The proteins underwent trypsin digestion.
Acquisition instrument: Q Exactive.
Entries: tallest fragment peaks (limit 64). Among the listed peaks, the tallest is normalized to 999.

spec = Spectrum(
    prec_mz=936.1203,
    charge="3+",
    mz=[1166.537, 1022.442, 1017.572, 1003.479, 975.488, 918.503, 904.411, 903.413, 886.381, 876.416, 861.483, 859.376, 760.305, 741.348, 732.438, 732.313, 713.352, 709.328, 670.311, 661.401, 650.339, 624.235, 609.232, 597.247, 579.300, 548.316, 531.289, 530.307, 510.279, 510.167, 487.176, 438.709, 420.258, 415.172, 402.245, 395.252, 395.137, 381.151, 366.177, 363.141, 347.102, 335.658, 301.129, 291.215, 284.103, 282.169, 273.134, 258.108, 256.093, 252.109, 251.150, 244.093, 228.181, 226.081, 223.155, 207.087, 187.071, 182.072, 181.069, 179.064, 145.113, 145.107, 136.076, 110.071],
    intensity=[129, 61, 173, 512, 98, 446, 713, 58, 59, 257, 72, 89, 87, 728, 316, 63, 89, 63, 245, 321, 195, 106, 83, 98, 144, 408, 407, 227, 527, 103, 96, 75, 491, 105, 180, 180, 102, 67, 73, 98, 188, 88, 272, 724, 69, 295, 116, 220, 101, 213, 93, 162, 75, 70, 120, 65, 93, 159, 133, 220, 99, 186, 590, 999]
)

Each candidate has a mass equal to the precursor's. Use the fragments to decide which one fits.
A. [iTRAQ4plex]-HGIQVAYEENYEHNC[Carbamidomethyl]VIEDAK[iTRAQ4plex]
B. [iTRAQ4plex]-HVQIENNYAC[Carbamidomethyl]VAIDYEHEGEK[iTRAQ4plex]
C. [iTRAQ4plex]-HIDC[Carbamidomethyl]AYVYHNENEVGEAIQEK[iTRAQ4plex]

Answer: C
The counts of b and y ions that match are 2 for A, 3 for B and 18 for C.

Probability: 0.99
Fragment assignments: 110.071 -> immonium H; 136.076 -> immonium Y; 187.071 -> int(GE); 226.081 -> int(NE-H2O); 244.093 -> int(NE); 252.109 -> int(HN); 258.108 -> int(QE); 273.134 -> int(YH-CO); 282.169 -> b1; 291.215 -> y1; 301.129 -> int(YH); 335.658 -> b4 2+; 347.102 -> int(DC[Carbamidomethyl]A); 363.141 -> int(HNE-H2O); 381.151 -> int(HNE); 395.137 -> int(C[Carbamidomethyl]AY); 395.252 -> b2; 402.245 -> y2-H2O; 415.172 -> int(YHN); 420.258 -> y2; 487.176 -> int(NENE); 510.167 -> int(DC[Carbamidomethyl]AY); 510.279 -> b3; 530.307 -> y3-H2O; 531.289 -> y3-NH3; 548.316 -> y3; 661.401 -> y4; 670.311 -> b4; 709.328 -> b10 2+; 713.352 -> a5; 732.438 -> y5; 741.348 -> b5; 861.483 -> y6; 876.416 -> a6; 886.381 -> b13-H2O 2+; 904.411 -> b6; 918.503 -> y7; 975.488 -> a7; 1003.479 -> b7; 1017.572 -> y8; 1166.537 -> b8